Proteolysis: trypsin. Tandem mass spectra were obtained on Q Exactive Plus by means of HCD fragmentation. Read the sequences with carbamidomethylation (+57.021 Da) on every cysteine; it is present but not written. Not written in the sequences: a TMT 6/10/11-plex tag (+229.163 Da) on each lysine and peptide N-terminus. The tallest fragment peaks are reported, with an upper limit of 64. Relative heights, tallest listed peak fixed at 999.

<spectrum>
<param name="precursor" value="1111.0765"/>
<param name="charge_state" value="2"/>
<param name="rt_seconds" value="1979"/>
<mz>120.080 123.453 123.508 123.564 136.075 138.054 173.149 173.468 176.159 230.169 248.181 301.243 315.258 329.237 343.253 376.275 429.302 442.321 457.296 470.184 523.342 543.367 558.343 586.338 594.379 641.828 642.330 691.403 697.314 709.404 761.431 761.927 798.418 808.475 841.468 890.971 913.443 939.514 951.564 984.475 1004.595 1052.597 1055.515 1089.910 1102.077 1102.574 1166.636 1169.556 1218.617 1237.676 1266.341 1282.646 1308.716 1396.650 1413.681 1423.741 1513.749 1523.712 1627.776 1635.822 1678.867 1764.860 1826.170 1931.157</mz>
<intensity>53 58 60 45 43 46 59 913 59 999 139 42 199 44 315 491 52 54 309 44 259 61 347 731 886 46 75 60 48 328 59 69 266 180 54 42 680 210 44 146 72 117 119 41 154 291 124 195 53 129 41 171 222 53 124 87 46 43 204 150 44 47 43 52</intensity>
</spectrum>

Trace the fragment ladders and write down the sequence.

With a charge of 2+, the precursor at m/z 1111.0765 amounts to 2220.138 Da as a neutral molecule.

Beginning at water plus a proton (19.018), read the y ions from the C-terminus:
y1 376.275: +357.257 = K(+229.16)
y2 523.342: +147.067 = F
y3 594.379: +71.037 = A
y4 709.404: +115.025 = D
y5 808.475: +99.071 = V
y6 939.514: +131.039 = M
y7 1052.597: +113.083 = L/I
y8 1166.636: +114.039 = N
y9 1237.676: +71.040 = A
y10 1308.716: +71.040 = A
y11 1423.741: +115.025 = D
y13 1635.822: +212.081 = a gap that may be D + P (this step gives no order)
y14 1764.860: +129.038 = E
Delta mass, final y ion to intact peptide (MH+): 456.29 = a gap that may be A + R, or L/I + N, or Q + V, after taking off the terminal +229.16 (this step gives no order)

b ladder as read from the N-terminus, with a proton (1.007) as the base:
b1 343.253: +342.246 = L/I with the terminal +229.16
b2 457.296: +114.043 = N
b3 586.338: +129.042 = E
b5 798.418: +212.080 = a gap that may be D + P (this step gives no order)
b6 913.443: +115.025 = D
b7 984.475: +71.032 = A
b8 1055.515: +71.040 = A
b9 1169.556: +114.041 = N
b10 1282.646: +113.090 = L/I
b11 1413.681: +131.035 = M
b13 1627.776: +214.095 = a gap that may be D + V (this step gives no order)
From the last b ion to the whole peptide (MH+, less water): 575.36 = a gap (residues unknown)

The steps fix LNE<212.080>DAANLMVDAFK, where a mass stands for residues that they leave open. Any L could be I.

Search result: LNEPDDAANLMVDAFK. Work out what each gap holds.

The gap of 212.080 is PD, calculated 212.080.
Total: 2220.150 Da calculated, 2220.138 Da from the precursor.

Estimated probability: 99%
Ion assignments:
230.169 → cleaved tag
594.379 → y3
586.338 → b3
913.443 → b6
376.275 → y1
558.343 → a3
709.404 → y4
343.253 → b1
457.296 → b2
1102.574 → prec-NH3++
798.418 → b5
523.342 → y2
1308.716 → y10
939.514 → y6
1627.776 → b13
315.258 → a1
1169.556 → b9
808.475 → y5
1282.646 → b10
1102.077 → prec-H2O++
1635.822 → y13
984.475 → b7
1237.676 → y9
1166.636 → y8
1413.681 → b11
1055.515 → b8
1052.597 → y7
1423.741 → y11
120.080 → immonium F
1396.650 → b11-NH3
429.302 → a2
1764.860 → y14
470.184 → int(PDDAA)